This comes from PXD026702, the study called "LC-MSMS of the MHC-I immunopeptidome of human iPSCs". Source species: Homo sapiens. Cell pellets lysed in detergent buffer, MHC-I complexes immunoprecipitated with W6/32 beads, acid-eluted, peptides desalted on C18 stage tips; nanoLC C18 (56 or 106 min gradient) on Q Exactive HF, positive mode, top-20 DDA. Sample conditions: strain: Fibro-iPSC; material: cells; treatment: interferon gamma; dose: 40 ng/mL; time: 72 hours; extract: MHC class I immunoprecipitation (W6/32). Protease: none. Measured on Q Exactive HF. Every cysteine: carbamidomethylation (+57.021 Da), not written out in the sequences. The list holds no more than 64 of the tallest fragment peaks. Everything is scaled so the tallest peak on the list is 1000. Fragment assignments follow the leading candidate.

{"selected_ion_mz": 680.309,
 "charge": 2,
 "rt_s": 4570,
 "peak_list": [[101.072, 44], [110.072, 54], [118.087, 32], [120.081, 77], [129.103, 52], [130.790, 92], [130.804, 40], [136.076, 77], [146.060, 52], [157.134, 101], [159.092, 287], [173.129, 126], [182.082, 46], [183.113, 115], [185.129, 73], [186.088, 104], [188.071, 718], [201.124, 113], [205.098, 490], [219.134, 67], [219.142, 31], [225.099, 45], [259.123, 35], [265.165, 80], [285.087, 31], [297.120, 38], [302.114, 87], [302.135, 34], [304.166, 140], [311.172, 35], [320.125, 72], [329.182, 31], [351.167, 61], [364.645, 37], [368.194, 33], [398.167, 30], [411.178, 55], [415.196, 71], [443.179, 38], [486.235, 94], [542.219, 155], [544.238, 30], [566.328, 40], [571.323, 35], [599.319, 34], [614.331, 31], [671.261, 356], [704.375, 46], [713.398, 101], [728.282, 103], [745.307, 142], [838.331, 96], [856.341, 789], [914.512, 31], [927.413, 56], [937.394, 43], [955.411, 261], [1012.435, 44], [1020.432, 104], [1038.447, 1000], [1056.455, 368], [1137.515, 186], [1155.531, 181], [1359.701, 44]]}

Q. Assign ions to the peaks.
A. 1038.447 b9-H2O+ | 856.341 b7+ | 205.098 y1+ | 1056.455 b9+ | 671.261 b5+ | 159.092 W immonium | 955.411 b8+ | 1137.515 b10-H2O+ | 1155.531 b10+ | 542.219 b4+ | 304.166 y2+ | 173.129 VT-CO internal | 183.113 VT-H2O internal | 201.124 VT internal | 186.088 GQ internal | 728.282 b6+ | 838.331 b7-H2O+ | 927.413 a8+ | 411.178 b3+ | 110.072 H immonium | 225.099 b2+ | 101.072 Q immonium | 937.394 b8-H2O+ | 364.645 b6++ | 311.172 QVT-H2O internal | 614.331 y5-H2O+ | 329.182 QVT internal

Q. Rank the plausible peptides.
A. HSWMEGQVTVW
Confidence: high

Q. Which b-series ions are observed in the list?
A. b2, b3, b4, b5, b6, b7, b8, b9 and b10.

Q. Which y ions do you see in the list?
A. y1 and y2.